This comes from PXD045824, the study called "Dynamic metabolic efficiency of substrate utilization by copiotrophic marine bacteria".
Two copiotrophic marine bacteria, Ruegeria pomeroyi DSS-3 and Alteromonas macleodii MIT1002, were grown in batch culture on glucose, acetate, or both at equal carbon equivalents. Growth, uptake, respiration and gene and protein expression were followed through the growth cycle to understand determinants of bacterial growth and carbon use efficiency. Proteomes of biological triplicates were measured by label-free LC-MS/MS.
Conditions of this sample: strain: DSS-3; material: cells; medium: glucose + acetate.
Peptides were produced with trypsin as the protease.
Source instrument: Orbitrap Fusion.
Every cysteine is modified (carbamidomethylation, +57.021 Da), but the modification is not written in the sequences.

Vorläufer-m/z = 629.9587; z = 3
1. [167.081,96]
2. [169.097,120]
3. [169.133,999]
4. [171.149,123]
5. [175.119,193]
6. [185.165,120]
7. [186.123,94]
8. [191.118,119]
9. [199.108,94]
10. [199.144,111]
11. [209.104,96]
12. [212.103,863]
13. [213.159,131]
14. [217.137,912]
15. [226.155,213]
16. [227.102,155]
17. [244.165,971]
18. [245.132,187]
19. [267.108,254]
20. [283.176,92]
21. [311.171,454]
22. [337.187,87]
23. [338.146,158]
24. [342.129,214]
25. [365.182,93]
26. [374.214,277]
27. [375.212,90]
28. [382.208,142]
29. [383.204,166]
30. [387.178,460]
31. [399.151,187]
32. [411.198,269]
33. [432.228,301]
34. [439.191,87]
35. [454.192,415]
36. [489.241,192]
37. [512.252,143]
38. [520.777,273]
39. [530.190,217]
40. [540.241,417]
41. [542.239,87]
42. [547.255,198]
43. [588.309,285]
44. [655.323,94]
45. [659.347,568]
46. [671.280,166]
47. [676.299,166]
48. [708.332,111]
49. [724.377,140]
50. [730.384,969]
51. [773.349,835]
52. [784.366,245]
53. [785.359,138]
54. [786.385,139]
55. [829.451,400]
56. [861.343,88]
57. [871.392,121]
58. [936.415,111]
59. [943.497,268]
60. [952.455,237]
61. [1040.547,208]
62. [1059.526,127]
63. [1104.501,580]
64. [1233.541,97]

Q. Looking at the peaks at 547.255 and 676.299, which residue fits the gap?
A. The step is 129.044; glutamate (E) has residue mass 129.043 and matches it.

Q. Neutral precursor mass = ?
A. Evaluating 3 × (m/z − 1.00728) gives 1886.854 Da.

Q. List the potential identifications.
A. IMTTAHEPAYPEDGMPK - 99%

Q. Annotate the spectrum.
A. 244.165 -> y2, 432.228 -> y4, 547.255 -> y5, 676.299 -> y6, 773.349 -> y7, 387.178 -> y7^2, 936.415 -> y8, 1104.501 -> y10, 1233.541 -> y11, 245.132 -> b2, 655.323 -> b6, 784.366 -> b7, 952.455 -> b9, 226.155 -> y2-H2O, 217.137 -> a2, 338.146 -> AHE internal, 342.129 -> PED internal, 399.151 -> PEDG internal, 411.198 -> TTAH internal, 439.191 -> TAHE internal, 530.190 -> PEDGM internal
Likely also present: FAPNVAAVDAQR (2+), giving 175.119 -> y1, 374.214 -> y3, 489.241 -> y4, 588.309 -> y5, 659.347 -> y6, 730.384 -> y7, 829.451 -> y8, 943.497 -> y9, 1040.547 -> y10